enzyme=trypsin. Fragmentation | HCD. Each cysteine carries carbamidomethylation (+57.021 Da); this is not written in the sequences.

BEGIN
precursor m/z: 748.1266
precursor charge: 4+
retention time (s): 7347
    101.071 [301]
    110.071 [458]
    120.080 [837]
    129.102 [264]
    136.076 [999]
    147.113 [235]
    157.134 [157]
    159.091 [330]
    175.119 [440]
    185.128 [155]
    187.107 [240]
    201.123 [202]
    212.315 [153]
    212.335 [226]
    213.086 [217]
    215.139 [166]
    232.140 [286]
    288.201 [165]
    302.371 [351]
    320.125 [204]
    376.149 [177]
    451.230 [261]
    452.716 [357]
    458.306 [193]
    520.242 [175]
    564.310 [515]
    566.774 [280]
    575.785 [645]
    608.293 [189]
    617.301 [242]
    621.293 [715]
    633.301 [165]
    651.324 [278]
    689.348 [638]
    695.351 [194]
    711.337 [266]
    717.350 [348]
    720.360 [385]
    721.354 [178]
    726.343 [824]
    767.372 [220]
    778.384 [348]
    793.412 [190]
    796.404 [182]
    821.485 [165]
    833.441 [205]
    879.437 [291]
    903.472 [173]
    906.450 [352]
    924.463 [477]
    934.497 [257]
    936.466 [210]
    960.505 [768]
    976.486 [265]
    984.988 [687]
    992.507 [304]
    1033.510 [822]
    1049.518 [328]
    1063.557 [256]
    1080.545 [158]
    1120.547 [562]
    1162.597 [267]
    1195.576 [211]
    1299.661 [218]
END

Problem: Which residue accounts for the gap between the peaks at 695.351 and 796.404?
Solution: The gap amounts to 101.053; the matching residue is threonine (T) at residue mass 101.048.

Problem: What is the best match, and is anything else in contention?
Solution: VDVHIMTQPPSGEWLHLDTLVTNSSGR - 0.99

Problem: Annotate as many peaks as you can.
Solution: 101.07 = immonium Q, 110.07 = immonium H, 159.09 = immonium W, 175.12 = y1, 187.11 = a2, 201.12 = internal VT, 215.14 = internal TL, 232.14 = y2, 451.23 = b4, 520.24 = y5, 564.31 = b5, 621.29 = y6, 689.35 = y19+++, 695.35 = b6, 720.36 = y7, 721.35 = y7 M+1, 778.38 = b7-H2O, 796.40 = b7, 833.44 = y8, 906.45 = b8-H2O, 924.46 = b8, 934.50 = y9, 936.47 = y17++, 976.49 = y18-NH3++, 984.99 = y18++, 1033.51 = y19++, 1049.52 = y10, 1162.60 = y11, 1299.66 = y12
Probable co-eluting peptide: DPYCGWCVLLGR/2 at m/z 748.35, with 213.09 = b2, 376.15 = b3, 458.31 = y4, 903.47 = y7, 960.51 = y8, 1120.55 = y9